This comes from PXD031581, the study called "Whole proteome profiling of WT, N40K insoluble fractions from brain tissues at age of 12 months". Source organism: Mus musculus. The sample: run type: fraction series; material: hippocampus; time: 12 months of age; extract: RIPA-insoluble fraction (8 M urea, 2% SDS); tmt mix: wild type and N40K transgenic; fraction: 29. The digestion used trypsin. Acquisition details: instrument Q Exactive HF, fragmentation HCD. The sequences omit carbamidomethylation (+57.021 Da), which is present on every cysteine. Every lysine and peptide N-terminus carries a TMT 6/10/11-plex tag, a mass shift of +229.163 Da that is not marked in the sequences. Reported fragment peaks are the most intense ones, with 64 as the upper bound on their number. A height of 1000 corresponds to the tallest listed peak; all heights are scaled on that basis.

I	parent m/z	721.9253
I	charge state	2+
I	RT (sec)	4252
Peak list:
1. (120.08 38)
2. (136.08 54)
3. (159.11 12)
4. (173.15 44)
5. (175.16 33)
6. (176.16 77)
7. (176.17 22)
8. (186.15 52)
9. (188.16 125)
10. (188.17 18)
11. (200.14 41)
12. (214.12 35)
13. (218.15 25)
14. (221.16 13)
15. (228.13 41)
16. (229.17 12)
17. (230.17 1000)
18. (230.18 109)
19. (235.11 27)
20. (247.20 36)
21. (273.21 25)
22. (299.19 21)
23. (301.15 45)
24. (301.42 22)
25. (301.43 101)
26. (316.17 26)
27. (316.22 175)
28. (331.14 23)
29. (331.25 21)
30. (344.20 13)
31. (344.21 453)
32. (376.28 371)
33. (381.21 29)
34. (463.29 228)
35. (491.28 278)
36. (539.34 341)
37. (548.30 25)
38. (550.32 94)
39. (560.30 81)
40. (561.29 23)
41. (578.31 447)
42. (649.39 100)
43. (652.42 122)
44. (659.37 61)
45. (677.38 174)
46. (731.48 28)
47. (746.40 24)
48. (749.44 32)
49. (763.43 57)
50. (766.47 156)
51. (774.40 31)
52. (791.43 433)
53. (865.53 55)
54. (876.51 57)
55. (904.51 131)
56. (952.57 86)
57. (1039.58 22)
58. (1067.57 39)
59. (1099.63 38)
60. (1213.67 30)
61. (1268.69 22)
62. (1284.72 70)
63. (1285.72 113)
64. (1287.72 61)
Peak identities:
y1 376.28
y2 539.34
y3 652.42
y4 766.47
y5 865.53
y6 952.57
y7 1099.63
y7++ 550.32
b1 344.21
b2 491.28
b3 578.31
b4 677.38
b5 791.43
b6 904.51
b7 1067.57
y4-NH3 749.44
b3-H2O 560.30
b3-NH3 561.29
b4-H2O 659.37
b5-NH3 774.40
a1 316.22
a2 463.29
a4 649.39
a5 763.43
a6 876.51
a7 1039.58
int. NL-CO 200.14
int. VN 214.12
int. NL 228.13
int. FS 235.11
int. SVN 301.15
imm(F) 120.08
imm(Y) 136.08
cleaved tag 230.17
Top hit: NFSVNLYK (99%)
PTMs: only the fixed ones
Mass error: +1.8 ppm
Explained intensity: 81%
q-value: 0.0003
From protein: Sorting and assembly machinery component 50 homolog (Samm50, Q8BGH2)
Organism: Mus musculus
Order not shown by the fragments: none